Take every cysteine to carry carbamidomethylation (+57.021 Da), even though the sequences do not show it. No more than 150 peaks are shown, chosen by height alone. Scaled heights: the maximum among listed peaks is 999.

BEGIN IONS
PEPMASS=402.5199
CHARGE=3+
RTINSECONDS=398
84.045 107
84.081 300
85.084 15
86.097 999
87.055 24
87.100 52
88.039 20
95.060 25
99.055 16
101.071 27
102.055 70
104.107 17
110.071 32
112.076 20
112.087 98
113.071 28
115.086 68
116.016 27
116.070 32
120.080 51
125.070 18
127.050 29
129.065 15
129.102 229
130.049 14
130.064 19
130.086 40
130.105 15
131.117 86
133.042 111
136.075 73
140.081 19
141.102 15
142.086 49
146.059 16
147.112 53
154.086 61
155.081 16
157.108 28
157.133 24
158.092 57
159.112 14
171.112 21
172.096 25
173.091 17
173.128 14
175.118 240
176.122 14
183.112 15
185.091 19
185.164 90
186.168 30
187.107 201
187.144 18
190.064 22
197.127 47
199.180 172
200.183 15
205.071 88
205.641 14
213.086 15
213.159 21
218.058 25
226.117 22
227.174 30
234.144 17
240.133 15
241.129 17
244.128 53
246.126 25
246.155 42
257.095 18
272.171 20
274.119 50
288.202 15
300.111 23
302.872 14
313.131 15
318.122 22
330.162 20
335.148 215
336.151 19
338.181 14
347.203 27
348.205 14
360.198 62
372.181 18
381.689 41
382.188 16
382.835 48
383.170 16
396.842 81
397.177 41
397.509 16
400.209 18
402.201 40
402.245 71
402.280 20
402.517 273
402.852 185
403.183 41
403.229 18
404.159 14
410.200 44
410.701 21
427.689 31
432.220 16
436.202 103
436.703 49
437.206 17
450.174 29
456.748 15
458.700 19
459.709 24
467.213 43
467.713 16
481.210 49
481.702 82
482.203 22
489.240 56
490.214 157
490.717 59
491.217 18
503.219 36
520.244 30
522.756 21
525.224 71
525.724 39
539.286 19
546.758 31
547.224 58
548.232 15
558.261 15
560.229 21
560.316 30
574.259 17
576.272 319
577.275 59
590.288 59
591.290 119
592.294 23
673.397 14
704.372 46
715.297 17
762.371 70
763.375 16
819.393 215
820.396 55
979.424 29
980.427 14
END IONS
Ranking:
1. RWCRPDCR [0.99]
Mods: only the fixed ones; Mass error: +3.0 ppm; Observed mass: 1204.538 Da; Peptide ends: one end was not made by the enzyme; Order taken from the database: none
Assignments: 402.52 (parent(3+)) | 175.12 (y1) | 335.15 (y2) | 402.85 (parent(3+) isotope) | 133.04 (Imm-C(cam)) | 436.20 (b6(2+)) | 112.09 (Imm-R-17) | 396.84 (parent-17(3+)) | 525.22 (y7(2+)) | 547.22 (y4) | 158.09 (y1-17) | 274.12 (y4(2+)) | 436.70 (b6(2+) isotope) | 397.18 (parent-17(3+) isotope) | 403.18 (parent(3+) 2nd isotope) | 525.72 (y7(2+) isotope) | 503.22 (b3) | 427.69 (b6-17(2+)) | 450.17 (y3) | 157.11 (y1-18) | 172.10 (b2(2+)) | 318.12 (y2-17) | 330.16 (b4(2+)) | 88.04 (Imm-D) | 336.15 (y2 isotope) | 437.21 (b6(2+) 2nd isotope) | 397.51 (parent-17(3+) 2nd isotope) | 548.23 (y4 isotope) | 176.12 (y1 isotope)

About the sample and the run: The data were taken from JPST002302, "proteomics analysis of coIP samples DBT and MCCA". Sample organism: Mus musculus. Recorded for this sample: genotype: wild type; treatment: anti-MCCA antibody pull-down. The protein sample was treated with trypsin for digestion. Recorded with HCD fragmentation (instrument: Q Exactive).